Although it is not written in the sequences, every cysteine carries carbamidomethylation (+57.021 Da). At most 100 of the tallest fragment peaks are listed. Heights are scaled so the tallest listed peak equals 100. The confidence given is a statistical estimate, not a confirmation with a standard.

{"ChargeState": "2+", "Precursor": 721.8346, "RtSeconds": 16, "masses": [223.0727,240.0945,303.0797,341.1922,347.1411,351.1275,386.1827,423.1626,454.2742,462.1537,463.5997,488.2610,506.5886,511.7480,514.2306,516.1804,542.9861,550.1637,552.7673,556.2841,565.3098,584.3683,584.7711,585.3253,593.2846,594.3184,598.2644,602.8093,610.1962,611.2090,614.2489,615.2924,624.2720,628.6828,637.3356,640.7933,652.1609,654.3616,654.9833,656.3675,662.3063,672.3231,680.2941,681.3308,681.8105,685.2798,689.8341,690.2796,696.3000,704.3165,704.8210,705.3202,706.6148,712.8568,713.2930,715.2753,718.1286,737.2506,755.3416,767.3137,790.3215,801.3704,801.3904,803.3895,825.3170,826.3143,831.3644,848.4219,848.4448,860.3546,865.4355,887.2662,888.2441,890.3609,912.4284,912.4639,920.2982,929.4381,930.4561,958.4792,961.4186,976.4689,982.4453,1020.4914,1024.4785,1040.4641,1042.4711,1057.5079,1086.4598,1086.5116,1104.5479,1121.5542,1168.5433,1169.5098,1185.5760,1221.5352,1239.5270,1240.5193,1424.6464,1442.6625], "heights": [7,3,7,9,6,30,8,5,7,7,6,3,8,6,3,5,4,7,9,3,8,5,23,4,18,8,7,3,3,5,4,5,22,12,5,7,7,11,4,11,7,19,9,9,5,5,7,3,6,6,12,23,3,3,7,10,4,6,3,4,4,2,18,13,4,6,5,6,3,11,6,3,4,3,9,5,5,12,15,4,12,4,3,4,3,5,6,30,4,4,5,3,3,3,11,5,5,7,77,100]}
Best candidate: EQQQQM[+15.9949]AELHGK
Confidence: 99%
Competing matches: -
PTMs: oxidation on M6; Share of listed intensity explained: 36%; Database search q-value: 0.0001; Protein match: Ribosome binding protein 1 (RRBP1, F1MDC1); Residues: 1062-1073; Observed mass: 1441.655 Da
Interpreted peaks:
prec 1442.66
y9 1057.51
y10-NH3 2+ 584.77
b5-H2O 624.27
y7 801.39
y10 2+ 593.28
y8 929.44
y6 654.36
y10 1185.58
b7 860.35
y8-NH3 912.43
y3 341.19
y5-H2O 565.31
prec-CH4SO 2+ 689.83
y4 454.27
y6-NH3 637.34
b10 1239.53
y9-NH3 1040.46
b10-H2O 1221.54
y10-NH3 1168.54
b4 514.23
b2-H2O 240.09

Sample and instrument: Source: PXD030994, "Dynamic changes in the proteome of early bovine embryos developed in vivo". Sample source (organism): Bos taurus. Recorded for this sample: strain: Holstein (donor dams); material: pooled embryos; setting: developed in vivo; time: blastocyst. Cleaved with trypsin. Measurements were performed with timsTOF Pro as the instrument.